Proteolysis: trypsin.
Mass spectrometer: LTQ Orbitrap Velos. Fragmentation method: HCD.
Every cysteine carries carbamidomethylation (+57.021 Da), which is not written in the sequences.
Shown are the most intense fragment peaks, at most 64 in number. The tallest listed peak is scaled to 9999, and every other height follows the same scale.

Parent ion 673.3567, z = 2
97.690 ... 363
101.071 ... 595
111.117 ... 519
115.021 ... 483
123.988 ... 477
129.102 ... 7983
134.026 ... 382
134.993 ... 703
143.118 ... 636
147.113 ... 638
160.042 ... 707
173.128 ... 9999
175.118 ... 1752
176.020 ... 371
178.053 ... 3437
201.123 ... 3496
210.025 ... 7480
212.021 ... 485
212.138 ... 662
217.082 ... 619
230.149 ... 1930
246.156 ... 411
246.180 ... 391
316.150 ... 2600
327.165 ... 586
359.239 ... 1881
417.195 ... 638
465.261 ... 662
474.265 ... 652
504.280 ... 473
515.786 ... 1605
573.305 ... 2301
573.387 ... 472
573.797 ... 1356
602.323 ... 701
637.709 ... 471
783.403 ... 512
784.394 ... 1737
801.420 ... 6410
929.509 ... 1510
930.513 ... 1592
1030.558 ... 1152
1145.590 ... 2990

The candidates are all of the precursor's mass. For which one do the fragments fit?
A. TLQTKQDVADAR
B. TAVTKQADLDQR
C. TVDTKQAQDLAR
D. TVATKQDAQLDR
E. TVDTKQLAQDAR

C
b and y ions that find a matching peak: 2 for A, 1 for B, 15 for C, 5 for D and 12 for E.

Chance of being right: 0.99
Assignments:
175.118 → y1
246.156 → y2
359.239 → y3
474.265 → y4
602.323 → y5
801.420 → y7
929.509 → y8
465.261 → y8^2+
1030.558 → y9
515.786 → y9^2+
1145.590 → y10
573.305 → y10^2+
201.123 → b2
316.150 → b3
417.195 → b4
783.403 → y7-H2O
784.394 → y7-NH3
173.128 → a2
212.138 → TK-H2O internal
217.082 → DT internal
230.149 → TK internal
101.071 → Imm-Q
930.513 → y8 iso1